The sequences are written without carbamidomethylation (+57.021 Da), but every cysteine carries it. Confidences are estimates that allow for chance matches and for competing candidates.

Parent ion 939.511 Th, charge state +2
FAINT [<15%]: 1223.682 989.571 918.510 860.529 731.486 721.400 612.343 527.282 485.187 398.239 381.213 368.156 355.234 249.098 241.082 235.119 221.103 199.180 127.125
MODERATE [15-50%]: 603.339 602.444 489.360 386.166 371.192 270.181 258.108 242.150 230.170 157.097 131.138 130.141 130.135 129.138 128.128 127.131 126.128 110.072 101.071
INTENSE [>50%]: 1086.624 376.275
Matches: {"[Carbamyl]-LIQEQHPEEELIKTK": "fairly confident"}
Modified residues: carbamylation on the N-terminus; Intensity explained: 40%; Protein match: Spectrin alpha chain, non-erythrocytic 1 (SPTAN1, Q13813); Location: 215-229; Taxon: Homo sapiens; Observed mass: 1877.007 Da; Order not fixed by the main ion series: E9-K15
Peak annotations: [(101.071, "Q immonium"), (110.072, "H immonium"), (157.097, "b1"), (270.181, "b2"), (368.156, "internal QEQ-H2O"), (371.192, "internal IQE"), (381.213, "b3-NH3"), (386.166, "internal QEQ"), (398.239, "b3"), (485.187, "internal PEEE"), (527.282, "b4"), (603.339, "y10-H2O^2"), (612.343, "y10^2"), (860.529, "y7"), (989.571, "y8"), (1086.624, "y9"), (1223.682, "y10")]

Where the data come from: The analysed material came from Homo sapiens. FASP tryptic digestion, TMT-10plex labelling, pooled and separated by HiRIEF isoelectric focusing (IPG strips), fractions run on nano C18 LC with Q Exactive, HCD MS/MS top 5. Experimental condition: strain: U1810; material: lung cancer cell line cells; time: 32 h after transfection; method: TMT-10plex, HiRIEF, Q Exactive. The proteins were cleaved with trypsin. The technique used to fragment the peptides was HCD.